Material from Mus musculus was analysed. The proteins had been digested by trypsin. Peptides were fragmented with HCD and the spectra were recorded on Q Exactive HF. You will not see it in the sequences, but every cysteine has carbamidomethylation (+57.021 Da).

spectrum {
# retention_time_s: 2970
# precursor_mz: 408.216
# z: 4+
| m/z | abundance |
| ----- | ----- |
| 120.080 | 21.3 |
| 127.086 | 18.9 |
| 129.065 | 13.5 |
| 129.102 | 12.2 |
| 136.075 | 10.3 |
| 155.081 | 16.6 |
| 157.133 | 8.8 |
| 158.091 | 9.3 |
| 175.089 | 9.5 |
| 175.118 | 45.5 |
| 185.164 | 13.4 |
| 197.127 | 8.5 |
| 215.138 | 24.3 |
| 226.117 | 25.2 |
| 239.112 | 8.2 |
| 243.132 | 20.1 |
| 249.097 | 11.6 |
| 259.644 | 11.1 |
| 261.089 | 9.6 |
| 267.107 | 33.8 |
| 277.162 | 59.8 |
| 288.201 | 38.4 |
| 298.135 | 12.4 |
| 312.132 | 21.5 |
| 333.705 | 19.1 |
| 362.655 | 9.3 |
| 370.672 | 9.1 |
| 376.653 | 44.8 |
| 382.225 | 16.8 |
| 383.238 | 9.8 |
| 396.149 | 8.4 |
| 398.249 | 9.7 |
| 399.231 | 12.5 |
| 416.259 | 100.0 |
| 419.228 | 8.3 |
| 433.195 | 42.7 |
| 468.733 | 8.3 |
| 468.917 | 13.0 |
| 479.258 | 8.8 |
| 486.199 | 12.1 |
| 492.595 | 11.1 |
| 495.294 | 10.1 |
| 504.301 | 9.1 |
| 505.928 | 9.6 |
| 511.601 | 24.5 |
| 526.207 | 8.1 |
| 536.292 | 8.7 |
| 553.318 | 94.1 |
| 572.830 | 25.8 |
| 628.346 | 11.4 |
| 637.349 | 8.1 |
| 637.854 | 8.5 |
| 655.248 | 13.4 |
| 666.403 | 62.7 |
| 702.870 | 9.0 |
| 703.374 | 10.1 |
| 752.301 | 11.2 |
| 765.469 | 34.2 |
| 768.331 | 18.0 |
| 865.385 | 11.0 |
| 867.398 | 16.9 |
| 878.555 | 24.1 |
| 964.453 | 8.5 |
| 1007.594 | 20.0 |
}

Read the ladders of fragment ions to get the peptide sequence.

Neutral precursor mass: 1628.835 Da, from m/z 408.216 at charge 4+.

Here is the y series, read from the C-terminus and starting from water plus a proton (19.018):
y1 175.118: +156.100 = R
y2 288.201: +113.083 = L/I
y3 416.259: +128.058 = Q
y4 553.318: +137.059 = H
y5 666.403: +113.085 = L/I
y6 765.469: +99.066 = V
y7 878.555: +113.086 = L/I
y8 1007.594: +129.039 = E
Beyond the last y ion, up to the whole peptide (MH+): 622.25 = an open gap

From the N-terminus, the b series, with one proton (1.007) as its origin:
b2 155.081: +154.074 = a gap that may be G + P (this step gives no order)
b3 226.117: +71.036 = A
b5 486.199: +260.082 = a gap that may be E + M (this step gives no order)
b7 752.301: +266.102 = a gap that may be E + H (this step gives no order)
b8 865.385: +113.084 = L/I
b9 964.453: +99.068 = V

Across the two ladders, b 486.199 to the complement of y 1007.594: 137.06 = H

Reading, N- to C-terminus: <gap 154.074>A<gap 260.082>HELVLHQLR (unresolved stretches are given as masses). Mass does not tell L from I, so L stands for either.

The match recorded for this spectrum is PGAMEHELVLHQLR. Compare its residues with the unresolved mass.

154.074: PG, 154.074 by calculation
260.082: ME, 260.083 by calculation
The whole peptide comes to 1628.846 Da, against 1628.835 measured.

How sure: almost certain
Peaks accounted for: {"y1": 175.118, "y2": 288.201, "y3": 416.259, "y4": 553.318, "y4^2": 277.162, "y5": 666.403, "y5^2": 333.705, "y6": 765.469, "y6^2": 383.238, "y7": 878.555, "y8": 1007.594, "y8^2": 504.301, "y9^2": 572.830, "y9^3": 382.225, "y10^2": 637.349, "y11^2": 702.870, "y11^3": 468.917, "y12^3": 492.595, "y13^3": 511.601, "b2": 155.081, "b3": 226.117, "b5": 486.199, "b6^2": 312.132, "b7": 752.301, "b7^2": 376.653, "b8": 865.385, "b8^2": 433.195, "b9": 964.453, "y1-NH3": 158.091, "y3-H2O": 398.249, "y3-NH3": 399.231, "y4-NH3": 536.292, "y8-H2O^2": 495.294, "y10-H2O^2": 628.346, "a2": 127.086, "internal GA": 129.065, "internal EL-CO": 215.138, "internal EH-CO": 239.112, "internal EL": 243.132, "internal EH-H2O": 249.097, "internal ME": 261.089, "internal EH": 267.107, "internal EHE": 396.149, "internal HELV": 479.258, "y10^2 iso1": 637.854, "y11^2 iso1": 703.374}